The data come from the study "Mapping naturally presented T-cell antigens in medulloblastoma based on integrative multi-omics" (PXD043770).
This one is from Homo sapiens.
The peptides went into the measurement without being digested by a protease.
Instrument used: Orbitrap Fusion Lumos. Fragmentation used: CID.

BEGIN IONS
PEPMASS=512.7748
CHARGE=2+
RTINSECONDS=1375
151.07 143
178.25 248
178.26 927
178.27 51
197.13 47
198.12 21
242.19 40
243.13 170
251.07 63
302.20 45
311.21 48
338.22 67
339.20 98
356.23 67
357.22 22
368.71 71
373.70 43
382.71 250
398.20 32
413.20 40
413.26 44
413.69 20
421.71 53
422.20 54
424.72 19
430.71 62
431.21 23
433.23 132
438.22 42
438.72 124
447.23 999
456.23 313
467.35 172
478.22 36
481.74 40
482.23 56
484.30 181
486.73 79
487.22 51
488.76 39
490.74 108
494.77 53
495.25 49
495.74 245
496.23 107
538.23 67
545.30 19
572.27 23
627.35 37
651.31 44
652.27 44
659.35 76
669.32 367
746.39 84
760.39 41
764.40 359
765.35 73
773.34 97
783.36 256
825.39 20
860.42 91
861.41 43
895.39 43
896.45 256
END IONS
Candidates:
1. KLNPSSHEL (0.99)
PTMs: none; Molecular formula: C44H73N13O15; Explained intensity: 45%; Bond coverage: 7 of 8; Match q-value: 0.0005; Protein: Zinc finger protein ZIC 1 (ZIC1, Q15915); Residues: 48-56; Precursor neutral mass: 1023.535 Da; Residues the ladder does not order: none
Peaks accounted for: 398.20 = y3+, 572.27 = y5+, 669.32 = y6+, 783.36 = y7+, 896.45 = y8+, 242.19 = b2+, 356.23 = b3+, 627.35 = b6+, 764.40 = b7+, 382.71 = b7++, 447.23 = b8++, 243.13 = y2-H2O+, 651.31 = y6-H2O+, 765.35 = y7-H2O+, 338.22 = b3-H2O+, 339.20 = b3-NH3+, 373.70 = b7-H2O++, 438.22 = b8-H2O++, 438.72 = b8-NH3++, 538.23 = int. PSSHE